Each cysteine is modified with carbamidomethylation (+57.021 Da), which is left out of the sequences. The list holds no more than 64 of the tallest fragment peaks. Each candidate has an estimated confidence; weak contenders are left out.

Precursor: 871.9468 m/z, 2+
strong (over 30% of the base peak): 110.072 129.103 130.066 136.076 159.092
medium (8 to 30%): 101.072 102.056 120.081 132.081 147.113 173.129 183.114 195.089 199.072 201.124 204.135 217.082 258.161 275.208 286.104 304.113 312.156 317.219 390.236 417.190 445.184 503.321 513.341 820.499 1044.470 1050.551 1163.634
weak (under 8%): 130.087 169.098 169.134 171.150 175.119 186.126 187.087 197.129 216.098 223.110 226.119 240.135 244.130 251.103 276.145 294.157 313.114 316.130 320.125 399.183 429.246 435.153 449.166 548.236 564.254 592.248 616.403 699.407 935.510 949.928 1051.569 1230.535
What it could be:
* LSESYLDDGFILDKK 0.99
Chemical formula: C79H123N17O27; Calculated monoisotopic mass: 1741.8774 Da; Cleavages seen: 9 of 14; Protein match: T-complex protein 1 subunit beta (NCU02207, Q7S465); Residues: 206-220; Neutral mass: 1741.879 Da; Order not fixed by the main ion series: L1-S2, E3-Y5, G9-F10
What each peak is: {"147.11": "y1", "275.21": "y2", "390.24": "y3", "503.32": "y4", "616.40": "y5", "820.50": "y7", "1050.55": "y9", "1163.63": "y10", "201.12": "b2", "129.10": "y1-18", "130.09": "y1-17", "183.11": "b2-18", "312.16": "b3-18", "173.13": "a2", "286.10": "internal-SES-18", "304.11": "internal-SES", "320.13": "internal-DGF", "435.15": "internal-DDGF", "102.06": "immonium E", "120.08": "immonium F", "136.08": "immonium Y"}

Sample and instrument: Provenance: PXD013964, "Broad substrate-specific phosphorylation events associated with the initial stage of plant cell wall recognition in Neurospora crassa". The sample was obtained from Neurospora crassa. Experimental condition: strain: FGSC 2489; genotype: wild type; medium: Vogel's salts, pre-grown on 2% sucrose; treatment: D-galacturonic acid + L-rhamnose; dose: 1 mM each; time: 2 minute. The peptides come from proteins digested with trypsin. Recorded on Q Exactive.